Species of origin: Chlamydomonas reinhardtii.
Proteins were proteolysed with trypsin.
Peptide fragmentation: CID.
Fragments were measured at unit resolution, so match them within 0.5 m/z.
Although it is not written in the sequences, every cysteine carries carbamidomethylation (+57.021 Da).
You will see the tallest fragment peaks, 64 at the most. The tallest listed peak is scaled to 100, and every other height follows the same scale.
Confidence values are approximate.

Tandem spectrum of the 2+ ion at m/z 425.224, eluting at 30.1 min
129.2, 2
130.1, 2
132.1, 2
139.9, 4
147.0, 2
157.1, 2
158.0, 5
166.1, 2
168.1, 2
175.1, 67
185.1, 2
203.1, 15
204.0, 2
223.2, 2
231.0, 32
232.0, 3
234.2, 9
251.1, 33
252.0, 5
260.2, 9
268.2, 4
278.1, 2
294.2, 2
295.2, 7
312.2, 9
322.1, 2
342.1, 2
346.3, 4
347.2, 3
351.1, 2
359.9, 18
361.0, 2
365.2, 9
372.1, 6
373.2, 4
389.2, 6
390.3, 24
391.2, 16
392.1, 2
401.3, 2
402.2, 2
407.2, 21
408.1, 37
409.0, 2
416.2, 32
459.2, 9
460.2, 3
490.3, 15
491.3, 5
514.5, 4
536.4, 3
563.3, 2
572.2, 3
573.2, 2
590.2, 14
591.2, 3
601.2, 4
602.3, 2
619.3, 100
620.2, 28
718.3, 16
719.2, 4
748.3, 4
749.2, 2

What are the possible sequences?
TEEVMKL (secure, 99%)

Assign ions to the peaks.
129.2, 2 [unknown]
130.1, 2 [unknown]
132.1, 2 [unknown]
139.9, 4 [unknown]
147.0, 2 [unknown]
157.1, 2 [unknown]
158.0, 5 [unknown]
166.1, 2 [unknown]
168.1, 2 [unknown]
175.1, 67 [unknown]
185.1, 2 [unknown]
203.1, 15 [a2]
204.0, 2 [unknown]
223.2, 2 [unknown]
231.0, 32 [b2]
232.0, 3 [unknown]
234.2, 9 [unknown]
251.1, 33 [unknown]
252.0, 5 [unknown]
260.2, 9 [y2]
268.2, 4 [unknown]
278.1, 2 [unknown]
294.2, 2 [unknown]
295.2, 7 [unknown]
312.2, 9 [unknown]
322.1, 2 [unknown]
342.1, 2 [unknown]
346.3, 4 [unknown]
347.2, 3 [unknown]
351.1, 2 [unknown]
359.9, 18 [b6²⁺ or b3]
361.0, 2 [unknown]
365.2, 9 [unknown]
372.1, 6 [unknown]
373.2, 4 [unknown]
389.2, 6 [unknown]
390.3, 24 [unknown]
391.2, 16 [y3]
392.1, 2 [y3 M+1]
401.3, 2 [unknown]
402.2, 2 [unknown]
407.2, 21 [unknown]
408.1, 37 [unknown]
409.0, 2 [unknown]
416.2, 32 [precursor-H2O²⁺]
459.2, 9 [b4]
460.2, 3 [b4 M+1]
490.3, 15 [y4]
491.3, 5 [y4 M+1]
514.5, 4 [unknown]
536.4, 3 [unknown]
563.3, 2 [unknown]
572.2, 3 [b5-H2O]
573.2, 2 [unknown]
590.2, 14 [b5]
591.2, 3 [b5 M+1]
601.2, 4 [y5-H2O]
602.3, 2 [unknown]
619.3, 100 [y5]
620.2, 28 [y5 M+1]
718.3, 16 [b6]
719.2, 4 [b6 M+1]
748.3, 4 [y6]
749.2, 2 [y6 M+1]

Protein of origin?
Ribosome-recycling factor, chloroplastic (CHLRE_03g156050v5, A0A2K3DW10), residues 263 to 269.

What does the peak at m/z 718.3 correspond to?
The signal at m/z 718.3 is annotated b6: the first 6 residues (TEEVMK), charge 1+.

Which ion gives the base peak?
It is y5 at m/z 619.3: the last 5 residues (EVMKL), charge 1+.

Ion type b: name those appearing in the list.
b2, b4, b5 and b6.